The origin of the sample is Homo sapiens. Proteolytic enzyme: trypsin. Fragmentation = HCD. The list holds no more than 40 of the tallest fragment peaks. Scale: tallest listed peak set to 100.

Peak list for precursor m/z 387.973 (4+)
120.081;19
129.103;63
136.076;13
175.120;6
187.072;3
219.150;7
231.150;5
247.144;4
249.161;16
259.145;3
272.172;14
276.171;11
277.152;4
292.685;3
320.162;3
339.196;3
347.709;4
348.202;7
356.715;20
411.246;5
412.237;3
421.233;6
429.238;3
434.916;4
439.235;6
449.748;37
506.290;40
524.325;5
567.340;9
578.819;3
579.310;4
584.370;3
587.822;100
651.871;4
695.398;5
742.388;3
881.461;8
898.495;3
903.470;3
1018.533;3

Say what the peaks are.
| m/z | ion |
|---|---|
| 175.120 | y1 +R |
| 272.172 | y2 +P |
| 584.370 | y5 +GVR |
| 292.685 | y5++ |
| 356.715 | y6++ +Q |
| 421.233 | y7++ +E |
| 898.495 | y8 +G |
| 449.748 | y8++ |
| 506.290 | y9++ +L |
| 587.822 | y10++ +Y |
| 651.871 | y11++ +K |
| 434.916 | y11+++ |
| 247.144 | b2 +VF |
| 411.246 | y3-NH3 |
| 567.340 | y5-NH3 |
| 695.398 | y6-NH3 |
| 348.202 | y6-NH3++ |
| 881.461 | y8-NH3 |
| 578.819 | y10-H2O++ |
| 579.310 | y10-NH3++ |
| 219.150 | a2 |
| 187.072 | int(GE) |
| 276.171 | int(FK) |
| 439.235 | int(FKY) |
| 120.081 | Imm-F |
| 136.076 | Imm-Y |

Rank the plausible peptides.
VFKYLGEQGVRPR
Estimated confidence: 0.99
Not ruled out: none

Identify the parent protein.
Phosphoethanolamine/phosphocholine phosphatase (PHOSPHO1, Q8TCT1), residues 75 to 87.